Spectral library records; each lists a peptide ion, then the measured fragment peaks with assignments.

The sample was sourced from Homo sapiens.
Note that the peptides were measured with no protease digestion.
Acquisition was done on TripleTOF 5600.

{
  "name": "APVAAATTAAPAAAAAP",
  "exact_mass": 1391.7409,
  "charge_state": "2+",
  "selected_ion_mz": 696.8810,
  "x": [169.102,240.124,248.089,268.161,311.173,313.136,430.186,437.164,453.248,461.754,469.245,497.274,522.890,532.791,540.264,558.270,559.743,567.227,568.313,569.222,570.294,582.325,593.318,603.255,603.840,611.321,623.296,631.213,637.315,639.356,647.315,665.372,675.755,718.388,726.385,736.379,754.416,772.345,779.367,784.325,789.435,797.431,807.444,812.324,825.454,850.393,908.442,913.204,949.368,953.425,960.421,969.506,993.550,1006.409,1049.485,1061.461,1064.586,1135.633,1201.545,1206.650,1296.526,1391.708,1840.726,2222.874],
  "ab": [157,215,123,163,277,222,215,149,292,475,176,600,120,969,121,159,122,122,433,183,122,184,308,123,247,124,187,125,125,250,170,379,127,129,193,129,325,131,131,131,263,132,397,191,999,134,137,137,208,139,139,140,351,141,143,129,215,147,124,300,131,395,266,177],
  "ion": ["b2","","","b3","y4-H2O","","","","int PAAAAA","","","","","","","","","","y7","","","b7","","","","","","","","y8","","b8-H2O","","","","b9-H2O","b9","","","","","","b10-H2O","","b10","","","","","","","","b12","","","","b13","b14","","b15","","","",""]
}
Estimated confidence: 0.95
Competing matches: PAVAAATTAAPAAAAAP (prob. 0.05)